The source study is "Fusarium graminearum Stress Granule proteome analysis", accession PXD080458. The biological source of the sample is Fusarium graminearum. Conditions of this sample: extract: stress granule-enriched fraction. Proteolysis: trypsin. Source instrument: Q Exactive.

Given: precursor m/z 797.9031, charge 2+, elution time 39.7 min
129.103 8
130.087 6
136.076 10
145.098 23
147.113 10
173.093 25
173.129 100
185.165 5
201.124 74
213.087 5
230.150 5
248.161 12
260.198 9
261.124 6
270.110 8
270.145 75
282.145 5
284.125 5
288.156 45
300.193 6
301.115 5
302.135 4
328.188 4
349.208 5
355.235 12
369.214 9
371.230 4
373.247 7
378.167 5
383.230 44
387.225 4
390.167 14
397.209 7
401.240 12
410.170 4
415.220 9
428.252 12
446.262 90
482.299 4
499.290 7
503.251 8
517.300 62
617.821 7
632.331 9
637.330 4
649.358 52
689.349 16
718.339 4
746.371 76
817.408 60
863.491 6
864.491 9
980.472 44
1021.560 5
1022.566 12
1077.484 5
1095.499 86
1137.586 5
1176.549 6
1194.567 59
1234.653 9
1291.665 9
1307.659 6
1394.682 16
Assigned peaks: {"147.11": "y1 +K", "248.16": "y2 +T", "349.21": "y3 +T", "446.26": "y4 +P", "517.30": "y5 +A", "632.33": "y6 +D", "689.35": "y7 +G", "746.37": "y8 +G", "817.41": "y9 +A", "980.47": "y10 +Y", "1095.50": "y11 +D", "1194.57": "y12 +V", "1307.66": "y13 +I", "1394.68": "y14 +S", "201.12": "b2 +SI", "288.16": "b3 +S", "401.24": "b4 +I", "129.10": "y1-H2O", "130.09": "y1-NH3", "230.15": "y2-H2O", "428.25": "y4-H2O", "499.29": "y5-H2O", "1077.48": "y11-H2O", "1176.55": "y12-H2O", "270.15": "b3-H2O", "383.23": "b4-H2O", "482.30": "b5-H2O", "173.13": "a2", "373.25": "a4", "284.13": "DAP internal", "300.19": "SIV internal", "301.12": "AGGD internal", "328.19": "IVD internal", "378.17": "VDY internal", "415.22": "SIVD internal", "136.08": "imm(Y)"}
First choice: SISIVDYAGGDAPTTK
Assignment confidence: 99%
Modified residues: none
Formula: C69H111N17O26
Explained intensity: 79%
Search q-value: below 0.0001
Protein match: GH16 domain-containing protein (FUG_LOCUS18676, A0A2H3H3L7)
Likely co-fragmented peptide: TAEGPDGTTIPYELK (2+), giving b2 173.09, y2 260.20, b3 302.14, y5 649.36, y7 863.49, y9 1021.56